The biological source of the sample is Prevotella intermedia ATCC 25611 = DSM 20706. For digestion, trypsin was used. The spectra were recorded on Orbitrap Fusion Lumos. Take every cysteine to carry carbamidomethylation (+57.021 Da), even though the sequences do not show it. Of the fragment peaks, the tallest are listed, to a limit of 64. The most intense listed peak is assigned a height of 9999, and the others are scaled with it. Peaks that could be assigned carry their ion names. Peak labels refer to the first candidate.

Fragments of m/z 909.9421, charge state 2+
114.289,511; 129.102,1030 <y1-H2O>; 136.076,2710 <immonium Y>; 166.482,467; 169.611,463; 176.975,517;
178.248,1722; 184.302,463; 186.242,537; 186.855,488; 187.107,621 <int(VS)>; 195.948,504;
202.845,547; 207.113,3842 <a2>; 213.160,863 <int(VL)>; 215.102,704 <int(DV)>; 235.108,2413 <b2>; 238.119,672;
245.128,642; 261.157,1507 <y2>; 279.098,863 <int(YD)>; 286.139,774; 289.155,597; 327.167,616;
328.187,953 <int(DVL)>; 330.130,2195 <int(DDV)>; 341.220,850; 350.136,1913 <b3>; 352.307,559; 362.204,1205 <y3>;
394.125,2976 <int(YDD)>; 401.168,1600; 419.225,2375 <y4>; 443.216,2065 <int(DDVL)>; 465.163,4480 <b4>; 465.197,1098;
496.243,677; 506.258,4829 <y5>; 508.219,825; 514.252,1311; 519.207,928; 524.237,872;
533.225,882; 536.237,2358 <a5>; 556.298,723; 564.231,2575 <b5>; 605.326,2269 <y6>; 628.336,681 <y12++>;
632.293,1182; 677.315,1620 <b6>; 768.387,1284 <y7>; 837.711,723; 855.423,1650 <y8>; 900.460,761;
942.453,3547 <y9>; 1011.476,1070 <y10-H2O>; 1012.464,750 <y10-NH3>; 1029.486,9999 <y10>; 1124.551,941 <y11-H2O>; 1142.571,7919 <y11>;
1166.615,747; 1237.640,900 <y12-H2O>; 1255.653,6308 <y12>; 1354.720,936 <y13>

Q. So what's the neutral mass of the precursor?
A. The value is 1817.870 Da, the product of (m/z − 1.00728) and 2.

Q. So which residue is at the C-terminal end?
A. K = lysine.

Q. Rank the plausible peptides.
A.
1. AYDDVLLSSSYVSGTNK	almost certain, 99%

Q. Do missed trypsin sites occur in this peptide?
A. Count: 0.

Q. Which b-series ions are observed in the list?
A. b2, b3, b4, b5 and b6.

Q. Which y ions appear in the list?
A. y2, y3, y4, y5, y6, y7, y8, y9, y10, y11, y12 and y13.

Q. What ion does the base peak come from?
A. m/z 1029.486 corresponds to y10, i.e. the last 10 residues (SSSYVSGTNK), charge 1+.